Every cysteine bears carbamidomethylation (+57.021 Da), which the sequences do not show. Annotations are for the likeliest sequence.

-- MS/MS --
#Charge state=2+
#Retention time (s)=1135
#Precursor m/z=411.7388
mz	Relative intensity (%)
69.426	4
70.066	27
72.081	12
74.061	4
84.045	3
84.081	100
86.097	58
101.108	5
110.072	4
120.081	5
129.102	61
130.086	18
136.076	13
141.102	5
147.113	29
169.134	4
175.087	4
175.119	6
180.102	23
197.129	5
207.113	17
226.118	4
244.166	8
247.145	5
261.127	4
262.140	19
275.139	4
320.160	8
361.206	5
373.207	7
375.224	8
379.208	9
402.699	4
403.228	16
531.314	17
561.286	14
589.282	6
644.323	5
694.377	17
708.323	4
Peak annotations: 147.113 y1; 262.140 y2; 375.224 y3; 531.314 y5; 694.377 y6; 129.102 y1-H2O; 130.086 y1-NH3; 275.139 b2-NH3; 101.108 a1; 403.228 precursor-NH3++; 320.160 int. YGV; 72.081 imm. V; 84.081 imm. K-NH3; 86.097 imm. L/I; 136.076 imm. Y
Proposed peptide: KYGVIDK (confidence 99%)
Monoisotopic mass: 821.4647 Da
Precursor mass error: -2.0 ppm
Matched intensity: 68%
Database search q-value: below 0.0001

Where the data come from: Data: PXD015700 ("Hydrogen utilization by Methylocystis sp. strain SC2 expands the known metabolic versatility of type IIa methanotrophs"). The sample analysed here came from Methylocystis hydrogenophila. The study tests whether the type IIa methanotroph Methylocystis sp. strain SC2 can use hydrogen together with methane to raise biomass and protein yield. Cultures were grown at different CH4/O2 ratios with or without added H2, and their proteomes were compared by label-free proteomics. Recorded for this sample: strain: SC2; material: cells. The sample was digested using trypsin. MS instrument: Q Exactive.